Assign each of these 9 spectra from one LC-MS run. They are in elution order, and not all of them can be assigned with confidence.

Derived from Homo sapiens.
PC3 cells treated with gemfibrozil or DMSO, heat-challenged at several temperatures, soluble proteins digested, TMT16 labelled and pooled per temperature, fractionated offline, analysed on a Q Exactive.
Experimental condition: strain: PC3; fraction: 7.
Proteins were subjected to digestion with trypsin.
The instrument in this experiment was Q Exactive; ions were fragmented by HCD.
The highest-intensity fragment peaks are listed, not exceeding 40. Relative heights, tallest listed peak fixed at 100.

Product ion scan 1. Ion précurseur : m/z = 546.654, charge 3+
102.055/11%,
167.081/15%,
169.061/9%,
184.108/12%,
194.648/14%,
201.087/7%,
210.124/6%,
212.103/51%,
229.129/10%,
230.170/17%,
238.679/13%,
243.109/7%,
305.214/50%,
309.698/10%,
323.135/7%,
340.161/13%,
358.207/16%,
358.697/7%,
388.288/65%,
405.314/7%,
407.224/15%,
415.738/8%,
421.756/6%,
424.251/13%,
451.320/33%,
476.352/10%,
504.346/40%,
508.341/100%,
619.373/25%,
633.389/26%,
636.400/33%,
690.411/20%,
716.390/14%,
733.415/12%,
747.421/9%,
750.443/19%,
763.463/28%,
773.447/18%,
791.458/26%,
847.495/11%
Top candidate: K[TMTpro]AEGTPNQGK[TMTpro] (95%)
Modifications: a TMTpro tag on K1 and a TMTpro tag on K10 | Explained intensity: 71% | Bond coverage: 8 of 9 | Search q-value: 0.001 | Residues whose order the peaks leave open: K1-A2
Assignments: Imm-E 102.055, internal PN-CO 184.108, internal AE 201.087, internal PN 212.103, internal NQ 243.109, cleaved tag 305.214, internal PNQ 340.161, a1 405.314, y5-NH3^2 415.738, y5^2 424.251, y1 451.320, a2 476.352, b2 504.346, y2 508.341, y3-NH3 619.373, b3 633.389, y3 636.400, b4 690.411, y4-NH3 733.415, y4 750.443, a5 763.463, b5-H2O 773.447, b5 791.458, y5 847.495

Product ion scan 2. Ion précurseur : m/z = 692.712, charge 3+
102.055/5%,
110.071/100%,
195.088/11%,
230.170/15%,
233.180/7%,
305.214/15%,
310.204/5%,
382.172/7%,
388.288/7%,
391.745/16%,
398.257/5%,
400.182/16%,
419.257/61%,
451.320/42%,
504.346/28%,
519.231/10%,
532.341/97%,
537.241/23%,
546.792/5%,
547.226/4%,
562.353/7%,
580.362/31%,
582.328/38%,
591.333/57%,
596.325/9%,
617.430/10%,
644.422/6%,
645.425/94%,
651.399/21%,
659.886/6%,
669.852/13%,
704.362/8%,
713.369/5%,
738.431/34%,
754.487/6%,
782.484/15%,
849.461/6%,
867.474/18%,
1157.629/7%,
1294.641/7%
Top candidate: [TMTpro]-NIIHGS[Dehydrated]DSVESAEK[TMTpro] (30%); alternatively [TMTpro]-NIIHGSDS[Dehydrated]VESAEK[TMTpro] (30%); alternatively [TMTpro]-NIIHGSD[Dehydrated]SVESAEK[TMTpro] (25%)
Assignments for the first candidate: Imm-E 102.055, Imm-H 110.071, internal HG 195.088, cleaved tag 305.214, b4^2 391.745, b1 419.257, y1 451.320, a2 504.346, b2 532.341, b8-H2O^2 546.792, y2-H2O 562.353, y2 580.362, b9-H2O^2 596.325, a3 617.430, b3 645.425, y3 651.399, b10^2 669.852, b11-H2O^2 704.362, b11^2 713.369, y4 738.431, a4 754.487, b4 782.484, y5-H2O 849.461, y5 867.474, y10 1294.641

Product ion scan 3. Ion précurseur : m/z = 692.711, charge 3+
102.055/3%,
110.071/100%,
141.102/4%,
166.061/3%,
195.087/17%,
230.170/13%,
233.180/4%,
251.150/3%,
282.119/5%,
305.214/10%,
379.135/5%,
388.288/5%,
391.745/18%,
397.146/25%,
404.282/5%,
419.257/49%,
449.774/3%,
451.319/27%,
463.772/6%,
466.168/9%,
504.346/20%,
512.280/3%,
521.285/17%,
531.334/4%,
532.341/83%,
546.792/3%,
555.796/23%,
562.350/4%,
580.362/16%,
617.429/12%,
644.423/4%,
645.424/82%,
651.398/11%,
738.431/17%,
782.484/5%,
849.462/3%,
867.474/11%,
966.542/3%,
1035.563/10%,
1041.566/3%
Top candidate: [TMTpro]-NIIHGSDS[Dehydrated]VESAEK[TMTpro] (90%)
Modifications: a TMTpro tag on the N-terminus, dehydration on S8 and a TMTpro tag on K14 | Explained intensity: 91% | Bond coverage: 12 of 13 | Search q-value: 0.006 | Residues whose order the peaks leave open: G5-S6
Assignments: Imm-E 102.055, Imm-H 110.071, internal HG 195.087, internal IH 251.150, internal HGS 282.119, cleaved tag 305.214, b4^2 391.745, internal HGSD 397.146, b1 419.257, y1 451.319, b6^2 463.772, a2 504.346, b7-H2O^2 512.280, b7^2 521.285, b2 532.341, b8-H2O^2 546.792, b8^2 555.796, y2-H2O 562.350, y2 580.362, a3 617.429, b3 645.424, y3 651.398, y4 738.431, b4 782.484, y5-H2O 849.462, y5 867.474, y6 966.542, y7 1035.563, b7 1041.566

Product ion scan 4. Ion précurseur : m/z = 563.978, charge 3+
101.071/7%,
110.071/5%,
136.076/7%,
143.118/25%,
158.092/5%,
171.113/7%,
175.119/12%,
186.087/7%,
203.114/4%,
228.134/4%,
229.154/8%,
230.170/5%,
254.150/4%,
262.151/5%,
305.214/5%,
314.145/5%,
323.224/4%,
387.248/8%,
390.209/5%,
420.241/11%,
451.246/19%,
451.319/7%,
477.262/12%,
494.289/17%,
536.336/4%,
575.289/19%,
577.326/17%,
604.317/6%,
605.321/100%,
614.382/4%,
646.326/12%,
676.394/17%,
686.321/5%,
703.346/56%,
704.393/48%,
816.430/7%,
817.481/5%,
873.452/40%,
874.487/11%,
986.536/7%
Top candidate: [TMTpro]-N[Deamidated]GQVIGIGAGQQSR (99%)
Modifications: a TMTpro tag on the N-terminus and deamidation on N1 | Explained intensity: 82% | Bond coverage: 12 of 13 | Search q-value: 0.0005 | Residues whose order the peaks leave open: G10-Q11
Assignments: Imm-Q 101.071, internal IG-CO 143.118, y1-NH3 158.092, internal IG 171.113, y1 175.119, internal GQ 186.087, internal QV 228.134, y2 262.151, cleaved tag 305.214, internal GQQ 314.145, y3 390.209, b1 420.241, b2 477.262, y5 575.289, a3 577.326, b3 605.321, y6 646.326, a4 676.394, y7-NH3 686.321, y7 703.346, b4 704.393, y8 816.430, b5 817.481, y9 873.452, b6 874.487, y10 986.536

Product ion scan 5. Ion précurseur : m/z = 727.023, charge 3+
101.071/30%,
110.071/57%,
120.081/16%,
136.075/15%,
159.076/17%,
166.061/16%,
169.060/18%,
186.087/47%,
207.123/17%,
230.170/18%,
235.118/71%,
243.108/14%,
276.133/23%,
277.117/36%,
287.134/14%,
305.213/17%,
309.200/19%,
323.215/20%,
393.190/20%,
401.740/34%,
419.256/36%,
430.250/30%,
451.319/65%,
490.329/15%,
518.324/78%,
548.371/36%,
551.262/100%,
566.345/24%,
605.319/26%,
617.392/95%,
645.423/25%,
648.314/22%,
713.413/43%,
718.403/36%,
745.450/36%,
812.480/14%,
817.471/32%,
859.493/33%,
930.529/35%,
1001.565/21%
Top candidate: no reliable match

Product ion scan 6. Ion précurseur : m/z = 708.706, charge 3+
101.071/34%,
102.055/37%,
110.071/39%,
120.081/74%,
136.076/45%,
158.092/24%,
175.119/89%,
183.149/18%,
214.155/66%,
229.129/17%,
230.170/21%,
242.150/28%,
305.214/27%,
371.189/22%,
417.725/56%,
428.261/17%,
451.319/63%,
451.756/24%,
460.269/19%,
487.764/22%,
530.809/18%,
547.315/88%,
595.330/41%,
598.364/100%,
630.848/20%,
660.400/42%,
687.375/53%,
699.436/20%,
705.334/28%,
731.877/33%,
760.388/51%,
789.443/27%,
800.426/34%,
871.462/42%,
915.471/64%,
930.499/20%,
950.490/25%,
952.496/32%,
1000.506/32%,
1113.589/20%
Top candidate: [TMTpro]-RFD[Dehydrated]EILEASDGIM[Oxidation]VAR (35%)
Assignments: Imm-E 102.055, Imm-F 120.081, y1-NH3 158.092, y1 175.119, y2-NH3 229.129, cleaved tag 305.214, b4^2 417.725, y4-CH4SO 428.261, b6^2 530.809, b7^2 595.330, y6-CH4SO 598.364, b8^2 630.848, prec-CH4SO^3 687.375, b10^2 731.877, b11^2 760.388, y8-CH4SO 800.426, y9-CH4SO 871.462, b5-NH3 930.499, y10-CH4SO 1000.506, y11-CH4SO 1113.589

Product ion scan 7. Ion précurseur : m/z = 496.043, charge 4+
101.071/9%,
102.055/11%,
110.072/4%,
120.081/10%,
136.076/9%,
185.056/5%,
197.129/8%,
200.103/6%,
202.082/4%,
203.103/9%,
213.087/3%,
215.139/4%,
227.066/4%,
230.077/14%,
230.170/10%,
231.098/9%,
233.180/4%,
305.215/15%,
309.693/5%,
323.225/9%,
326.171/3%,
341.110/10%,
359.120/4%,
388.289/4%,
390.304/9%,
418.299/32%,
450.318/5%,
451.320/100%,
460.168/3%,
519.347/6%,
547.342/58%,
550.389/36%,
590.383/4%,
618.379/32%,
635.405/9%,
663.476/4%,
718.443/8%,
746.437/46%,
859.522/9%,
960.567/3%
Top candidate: [TMTpro]-LEAQLTEN[Deamidated]NIVK[TMTpro] (40%); alternatively [TMTpro]-LEAQLTENN[Deamidated]IVK[TMTpro] (35%); alternatively [TMTpro]-LEAQLTENNIVK[TMTpro] selected as M+1 (10%)
Assignments for the first candidate: Imm-Q 101.071, Imm-E 102.055, internal LT-H2O 197.129, internal AQ 200.103, internal N[Deamidated]N-CO 202.082, internal TE-CO 203.103, internal TE-H2O 213.087, internal LT 215.139, internal N[Deamidated]N 230.077, internal TE 231.098, cleaved tag 305.215, internal EN[Deamidated]N-H2O 341.110, internal EN[Deamidated]N 359.120, a1 390.304, b1 418.299, y1 451.320, internal TEN[Deamidated]N 460.168, a2 519.347, b2 547.342, y2 550.389, a3 590.383, b3 618.379, y3 663.476, a4 718.443, b4 746.437, b5 859.522, b6 960.567

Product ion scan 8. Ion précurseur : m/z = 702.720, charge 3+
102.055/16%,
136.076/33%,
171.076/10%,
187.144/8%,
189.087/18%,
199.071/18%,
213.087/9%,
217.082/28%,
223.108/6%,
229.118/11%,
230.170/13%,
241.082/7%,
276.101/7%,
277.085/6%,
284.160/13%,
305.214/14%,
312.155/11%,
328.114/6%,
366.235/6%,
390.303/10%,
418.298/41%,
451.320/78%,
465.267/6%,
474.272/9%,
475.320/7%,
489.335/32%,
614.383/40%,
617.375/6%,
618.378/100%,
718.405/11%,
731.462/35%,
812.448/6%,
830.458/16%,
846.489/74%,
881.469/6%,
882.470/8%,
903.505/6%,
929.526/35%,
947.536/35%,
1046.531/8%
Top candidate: [TMTpro]-IAELDTLSEESYK[TMTpro] (99%)
Modifications: a TMTpro tag on the N-terminus and a TMTpro tag on K13 | Explained intensity: 80% | Bond coverage: 10 of 12 | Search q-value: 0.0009 | Cleavage: one end was not made by the enzyme | Residues whose order the peaks leave open: S8-E9, E10-S11
Assignments: Imm-E 102.055, Imm-Y 136.076, internal DT-CO 189.087, internal DT-H2O 199.071, internal DT 217.082, internal LD 229.118, cleaved tag 305.214, a1 390.303, b1 418.298, y1 451.320, b2 489.335, y2 614.383, b3 618.378, b4 731.462, y4-H2O 812.448, y4 830.458, b5 846.489, b6-H2O 929.526, b6 947.536, y6 1046.531

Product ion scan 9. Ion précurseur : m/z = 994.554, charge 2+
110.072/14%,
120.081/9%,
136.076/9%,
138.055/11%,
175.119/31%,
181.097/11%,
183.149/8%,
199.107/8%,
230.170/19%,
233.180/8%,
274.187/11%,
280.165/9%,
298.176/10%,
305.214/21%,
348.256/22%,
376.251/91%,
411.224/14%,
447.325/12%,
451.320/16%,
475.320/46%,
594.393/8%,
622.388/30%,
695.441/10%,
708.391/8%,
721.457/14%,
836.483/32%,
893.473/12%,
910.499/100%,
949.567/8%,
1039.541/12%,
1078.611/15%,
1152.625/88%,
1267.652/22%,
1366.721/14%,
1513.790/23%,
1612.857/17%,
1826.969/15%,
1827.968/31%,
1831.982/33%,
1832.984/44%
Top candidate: [TMTpro]-AVFVDLEPT[Dehydrated]VIDEVR (50%); alternatively [TMTpro]-AVFVDLEPTVID[Dehydrated]EVR (30%)
Assignments for the first candidate: Imm-F 120.081, y1 175.119, internal PT[Dehydrated] 181.097, y2 274.187, internal PT[Dehydrated]V 280.165, cleaved tag 305.214, a1 348.256, b1 376.251, internal T[Dehydrated]VID 411.224, a2 447.325, b2 475.320, a3 594.393, b3 622.388, b4 721.457, b5 836.483, y8-NH3 893.473, y8 910.499, b6 949.567, y9 1039.541, b7 1078.611, y10 1152.625, y11 1267.652, y12 1366.721, y13 1513.790, y14 1612.857